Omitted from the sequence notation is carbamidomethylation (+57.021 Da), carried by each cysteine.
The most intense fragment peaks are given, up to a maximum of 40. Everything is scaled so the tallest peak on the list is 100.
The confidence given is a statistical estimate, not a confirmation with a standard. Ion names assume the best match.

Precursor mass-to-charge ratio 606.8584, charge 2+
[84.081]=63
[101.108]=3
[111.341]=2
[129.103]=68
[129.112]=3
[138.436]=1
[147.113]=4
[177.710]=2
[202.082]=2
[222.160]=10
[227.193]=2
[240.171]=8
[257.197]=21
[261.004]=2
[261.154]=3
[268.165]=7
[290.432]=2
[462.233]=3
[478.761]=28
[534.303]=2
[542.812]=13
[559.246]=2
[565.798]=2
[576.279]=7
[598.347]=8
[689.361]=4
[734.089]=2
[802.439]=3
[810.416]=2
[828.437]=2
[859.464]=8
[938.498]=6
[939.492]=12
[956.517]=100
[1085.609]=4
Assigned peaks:
84.081 imm K-NH3
101.108 a1
129.103 y1-H2O
147.113 y1
202.082 NS internal
240.171 b2-NH3
257.197 b2
261.154 y2
268.165 PGL internal
462.233 y4
478.761 y9++
534.303 y10-NH3++
542.812 y10++
559.246 y5-NH3
576.279 y5
598.347 prec-NH3++
689.361 y6
802.439 y7
859.464 y8
938.498 y9-H2O
939.492 y9-NH3
956.517 y9
Best match: KKPGLLNSNNK
Confidence: 0.99
Modified residues: none; Monoisotopic mass: 1211.6986 Da; Matched intensity: 91%; Bond coverage: 9 of 10; Protein match: MYND-type zinc finger-containing chromatin reader ZMYND8 (ZMYND8, Q9ULU4); Residues: 46-56

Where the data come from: Organism of origin: Homo sapiens. Recorded for this sample: strain: U2OS; treatment: hydroxyurea; time: 2 h; extract: His10-SUMO-2 conjugate purification (denaturing). Peptides were generated by digestion with trypsin. Method used for fragmentation: HCD.